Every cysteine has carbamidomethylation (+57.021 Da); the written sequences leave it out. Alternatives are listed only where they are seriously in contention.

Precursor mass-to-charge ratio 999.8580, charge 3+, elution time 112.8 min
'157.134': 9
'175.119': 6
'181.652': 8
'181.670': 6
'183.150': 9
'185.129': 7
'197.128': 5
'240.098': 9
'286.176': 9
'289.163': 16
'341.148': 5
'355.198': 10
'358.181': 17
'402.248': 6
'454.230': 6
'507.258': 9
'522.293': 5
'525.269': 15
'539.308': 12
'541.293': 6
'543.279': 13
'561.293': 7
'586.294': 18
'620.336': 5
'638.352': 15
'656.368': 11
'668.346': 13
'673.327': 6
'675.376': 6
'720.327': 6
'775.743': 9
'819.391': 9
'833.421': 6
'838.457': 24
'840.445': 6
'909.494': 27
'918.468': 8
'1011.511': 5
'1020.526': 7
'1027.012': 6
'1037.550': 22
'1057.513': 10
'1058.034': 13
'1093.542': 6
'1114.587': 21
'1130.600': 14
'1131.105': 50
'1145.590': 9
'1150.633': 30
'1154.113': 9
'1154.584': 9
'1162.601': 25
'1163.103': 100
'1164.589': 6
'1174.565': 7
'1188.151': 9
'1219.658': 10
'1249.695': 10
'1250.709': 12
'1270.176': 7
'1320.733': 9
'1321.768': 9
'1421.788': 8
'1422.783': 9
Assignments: 175.12 y1, 289.16 y3, 402.25 y4, 539.31 y5, 668.35 y6, 838.46 y8, 909.49 y9, 1037.55 y10, 1150.63 y11, 1249.70 y12, 1320.73 y13, 1421.79 y14, 1057.51 y20^2, 1162.60 y22^2, 185.13 b2, 286.18 b3, 561.29 b6, 1020.53 y10-NH3, 918.47 y18-H2O^2, 1130.60 y22-CH4SO^2, 355.20 b4-H2O, 543.28 b6-H2O, 656.37 b7-H2O, 157.13 a2, 358.18 int PIM(+15.99), 586.29 int PIM(+15.99)LD, 673.33 int PIM(+15.99)LDS, 1250.71 y12+i, 1422.78 y14+i
Plausible peptides: {"LATSSTLPIM(+15.99)LDSTETAVLQAGLEHLGGR": "secure, 99%"}
Molecular formula: C128H217N35O45S; Precursor mass error: +1.1 ppm; Share of listed intensity explained: 47%; Species: Mycobacterium tuberculosis; Precursor neutral mass: 2996.552 Da; Order not shown by the fragments: L1-A2, S4-T6, P8-I9, M10-E15, G22-L23

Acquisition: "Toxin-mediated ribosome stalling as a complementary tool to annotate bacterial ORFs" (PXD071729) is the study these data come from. Biological source: Mycobacterium tuberculosis H37Rv. Proteolysis was carried out with trypsin. The instrument was Orbitrap Eclipse.